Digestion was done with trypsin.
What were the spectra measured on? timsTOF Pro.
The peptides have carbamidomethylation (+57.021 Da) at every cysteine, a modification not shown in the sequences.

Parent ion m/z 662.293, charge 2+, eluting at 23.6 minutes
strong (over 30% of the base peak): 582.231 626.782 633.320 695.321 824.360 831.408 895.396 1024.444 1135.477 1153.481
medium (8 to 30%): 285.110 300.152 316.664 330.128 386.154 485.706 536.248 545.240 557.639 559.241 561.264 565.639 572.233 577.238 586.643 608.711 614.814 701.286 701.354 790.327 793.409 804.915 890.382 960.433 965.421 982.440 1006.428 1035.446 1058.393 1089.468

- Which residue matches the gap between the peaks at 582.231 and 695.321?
  That is a gap of 113.090, so it matches leucine or isoleucine (L/I) (residue mass 113.084).

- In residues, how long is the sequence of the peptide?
  The peptide has 12 residues.

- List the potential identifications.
  * AVEEAELM[Oxidation]AGCK, confident, 99%

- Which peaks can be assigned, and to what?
  y5+	582.23
y6+ +L	695.32
y7+ +E	824.36
y8+ +A	895.40
y9+ +E	1024.44
y10+ +E	1153.48
y10++	577.24
y11++ +V	626.78
b3+ +AVE	300.15
b9+	960.43
y9-H2O+	1006.43
y10-H2O+	1135.48
internal EEA	330.13

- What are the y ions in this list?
  y5, y6, y7, y8, y9, y10 and y11.

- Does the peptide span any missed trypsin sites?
  No.